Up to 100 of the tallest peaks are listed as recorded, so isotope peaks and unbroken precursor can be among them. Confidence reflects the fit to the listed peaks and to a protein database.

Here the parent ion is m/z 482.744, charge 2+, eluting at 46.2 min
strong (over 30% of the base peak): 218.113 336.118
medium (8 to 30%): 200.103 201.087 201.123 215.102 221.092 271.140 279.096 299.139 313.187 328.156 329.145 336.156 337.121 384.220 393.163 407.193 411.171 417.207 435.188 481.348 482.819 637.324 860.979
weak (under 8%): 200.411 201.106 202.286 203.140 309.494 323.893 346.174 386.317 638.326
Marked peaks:
y2 218.113
y3 346.174
y4 417.207
b2 221.092
b3 336.118
b4 435.188
y2-H2O 200.103
y2-NH3 201.087
y3-NH3 329.145
a4 407.193
internal DV 215.102
internal AQA 271.140
internal YD 279.096
internal IAQ 313.187
y2-H2O+i 201.106
b3+i 337.121
What it could be:
* GYDVIAQAQ: firm
Modified residues: none
Molecular formula: C42H65N11O15
Theoretical neutral mass: 963.4662 Da
Backbone bonds with an ion: 6 of 8
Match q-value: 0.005
Observed mass: 963.473 Da
Order not shown by the fragments: G1-Y2, A8-Q9

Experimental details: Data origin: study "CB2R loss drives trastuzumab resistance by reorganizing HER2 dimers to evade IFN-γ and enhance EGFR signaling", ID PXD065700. Biological source: Homo sapiens. Recorded for this sample: strain: HEK293T; material: cells; genotype: HA-CB2R overexpression. Proteins were digested with trypsin. Measured on Q Exactive (HCD).